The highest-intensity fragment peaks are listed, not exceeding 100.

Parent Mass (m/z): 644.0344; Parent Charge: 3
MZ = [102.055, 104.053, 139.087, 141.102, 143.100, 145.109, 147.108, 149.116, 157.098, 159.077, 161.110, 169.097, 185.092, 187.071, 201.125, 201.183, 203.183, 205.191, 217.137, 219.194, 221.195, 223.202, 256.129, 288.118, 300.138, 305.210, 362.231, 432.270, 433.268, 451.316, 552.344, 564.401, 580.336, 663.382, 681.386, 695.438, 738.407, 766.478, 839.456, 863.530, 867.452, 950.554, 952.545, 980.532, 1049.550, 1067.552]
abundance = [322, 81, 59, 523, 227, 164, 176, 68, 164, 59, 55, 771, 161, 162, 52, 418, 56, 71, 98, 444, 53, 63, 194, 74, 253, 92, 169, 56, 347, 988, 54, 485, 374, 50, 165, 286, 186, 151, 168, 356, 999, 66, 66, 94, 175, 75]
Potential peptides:
- [+304.2054]-GAFTGEISPAMIK[+304.2054]: 99%
Modified residues: an iTRAQ 8-plex tag on the N-terminus and an iTRAQ 8-plex tag on K13; Formula: C73[13C]14H144N20[15N]2O24S; Theoretical neutral mass: 1929.0855 Da; Precursor error: -2.1 ppm; Explained intensity: 80%; Bonds covered: 12 of 12; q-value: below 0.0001; Stretches of unproven order: none
Peak labels:
m/z 451.316: y1
m/z 564.401: y2
m/z 695.438: y3
m/z 766.478: y4
m/z 863.530: y5
m/z 432.270: y5++
m/z 950.554: y6
m/z 362.231: b1
m/z 433.268: b2
m/z 580.336: b3
m/z 681.386: b4
m/z 738.407: b5
m/z 867.452: b6
m/z 980.532: b7
m/z 1067.552: b8
m/z 663.382: b4-H2O
m/z 1049.550: b8-H2O
m/z 552.344: a3
m/z 839.456: a6
m/z 141.102: int. PA-CO
m/z 157.098: int. SP-CO
m/z 159.077: int. TG
m/z 169.097: int. PA
m/z 185.092: int. SP
m/z 187.071: int. GE
m/z 201.125: int. IS
m/z 256.129: int. SPA
m/z 288.118: int. TGE
m/z 300.138: int. PAM
m/z 102.055: immonium E
m/z 104.053: immonium M
m/z 305.210: whole tag

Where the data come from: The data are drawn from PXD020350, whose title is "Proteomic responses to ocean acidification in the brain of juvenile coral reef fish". Derived from Acanthochromis polyacanthus. Sample details: material: whole brain; time: juvenile, 5 weeks old; extract: protein, tryptic peptides, SCX fractionated; mixed channels: control and elevated CO2 (short-term, long-term, inter-generational) for sensitive and tolerant parental phenotypes. Proteolytic enzyme: trypsin. Run on Q Exactive HF.